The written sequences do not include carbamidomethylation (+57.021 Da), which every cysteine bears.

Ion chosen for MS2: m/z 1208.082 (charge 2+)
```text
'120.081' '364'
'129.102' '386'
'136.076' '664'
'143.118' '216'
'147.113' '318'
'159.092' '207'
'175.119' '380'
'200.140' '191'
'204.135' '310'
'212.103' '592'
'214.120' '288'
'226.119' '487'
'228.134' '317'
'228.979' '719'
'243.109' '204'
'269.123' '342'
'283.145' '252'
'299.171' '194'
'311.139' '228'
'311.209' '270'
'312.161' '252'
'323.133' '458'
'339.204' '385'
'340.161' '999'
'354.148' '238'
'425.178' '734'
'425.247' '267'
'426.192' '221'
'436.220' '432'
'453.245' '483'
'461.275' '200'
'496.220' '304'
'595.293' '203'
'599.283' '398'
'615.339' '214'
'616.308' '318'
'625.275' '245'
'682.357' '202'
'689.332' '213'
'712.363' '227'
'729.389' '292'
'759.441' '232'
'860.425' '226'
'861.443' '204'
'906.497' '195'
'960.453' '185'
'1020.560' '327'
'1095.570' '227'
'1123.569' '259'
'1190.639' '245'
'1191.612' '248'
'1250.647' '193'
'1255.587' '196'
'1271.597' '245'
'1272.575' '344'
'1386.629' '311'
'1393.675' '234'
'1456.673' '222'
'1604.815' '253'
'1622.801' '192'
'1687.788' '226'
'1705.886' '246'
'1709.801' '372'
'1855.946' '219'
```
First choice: NPGAIYLMVANPVDM(+15.99)MASVFMK
Reliability: 0.50
Lower-ranked matches: NPGAIYLMVANPVDMM(+15.99)ASVFMK (prob. 0.45)
Localization is not certain.
Measured neutral mass: 2414.149 Da
Fragment matches for the leading candidate:
ion	m/z
immonium F	120.081
y1-H2O	129.102
immonium Y	136.076
y1	147.113
b2	212.103
internal PGA	226.119
b3	269.123
b4-NH3	323.133
internal PGAI	339.204
b4	340.161
b5-NH3	436.220
b5	453.245
internal AIYL	461.275
b6-NH3	599.283
b6	616.308
y6	682.357
b7-NH3	712.363
b7	729.389
b8	860.425
y8	960.453
y11	1271.597
y13	1456.673

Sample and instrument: Recorded for this sample: organism: Metallosphaera javensis; material: whole cells; treatment: none (host monoculture). The sample was digested using trypsin. How were the spectra acquired? On Orbitrap Exploris 480, using HCD.